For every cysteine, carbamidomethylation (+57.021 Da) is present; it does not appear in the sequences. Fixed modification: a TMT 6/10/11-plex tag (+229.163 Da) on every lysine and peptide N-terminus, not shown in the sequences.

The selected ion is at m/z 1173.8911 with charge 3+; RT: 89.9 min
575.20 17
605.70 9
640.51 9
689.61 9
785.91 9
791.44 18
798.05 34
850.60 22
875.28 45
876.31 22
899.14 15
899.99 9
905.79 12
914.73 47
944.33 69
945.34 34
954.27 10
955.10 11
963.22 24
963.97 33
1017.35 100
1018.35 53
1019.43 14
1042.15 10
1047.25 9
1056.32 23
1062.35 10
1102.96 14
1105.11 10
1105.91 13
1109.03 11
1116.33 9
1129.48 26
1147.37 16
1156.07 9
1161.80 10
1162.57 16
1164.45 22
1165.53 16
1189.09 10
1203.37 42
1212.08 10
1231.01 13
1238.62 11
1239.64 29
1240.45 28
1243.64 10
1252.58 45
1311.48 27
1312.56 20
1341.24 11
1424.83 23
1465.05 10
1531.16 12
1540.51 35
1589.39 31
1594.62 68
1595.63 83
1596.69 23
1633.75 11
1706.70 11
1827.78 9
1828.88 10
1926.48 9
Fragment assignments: 575.20 y3 | 1017.35 y7 | 1164.45 y8 | 1311.48 y9 | 1594.62 y12 | 798.05 y12 2+ | 1062.35 y17 2+ | 1239.64 y21 2+ | 875.28 b5 | 1042.15 b6 | 605.70 b8 2+ | 1540.51 b12 | 899.14 b14 2+ | 1105.11 b18 2+ | 1102.96 y18-H2O 2+ | 1531.16 y25-H2O 2+ | 944.33 b6-H3PO4 | 785.91 b13-H3PO4 2+ | 850.60 b14-H3PO4 2+ | 1827.78 b15-H3PO4 | 914.73 b15-H3PO4 2+ | 954.27 b15-H2O 2+ | 1056.32 b18-H3PO4 2+ | 1129.48 b19-H3PO4 2+ | 1203.37 b20-H3PO4 2+ | 963.22 b15 2+ or b16-H3PO4 2+ | 876.31 b5 M+1 | 945.34 b6-H3PO4 M+1 | 1018.35 y7 M+1 | 1165.53 y8 M+1 | 1312.56 y9 M+1 | 1595.63 y12 M+1 | 1828.88 b15-H3PO4 M+1
Proposed peptide: NPYRDS(ph)PASVSGQEQPGEFFPESEAQK
ID confidence: 75%
Runners-up: NPYRDSPASVS(ph)GQEQPGEFFPESEAQK - 10%; NPYRDSPAS(ph)VSGQEQPGEFFPESEAQK - 10%
The doubt is over which residue is modified.
From protein: Protein transport protein Sec16B (Sec16b, Q91XT4) | Residues: 177-203 | Species: Mus musculus

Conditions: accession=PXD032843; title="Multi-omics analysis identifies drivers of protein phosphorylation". Sample origin: Mus musculus. The sample: strain: Collaborative Cross strains (mixed in multiplex); material: liver; treatment: fasted 6 hours; extract: Fe-NTA phosphopeptide enrichment; multiplexed samples: male and female mice of 58 Collaborative Cross strains plus pooled reference. Protein cleavage by trypsin. The experiment used CID for fragmentation. Fragments were measured at unit resolution, so match them within 0.5 m/z.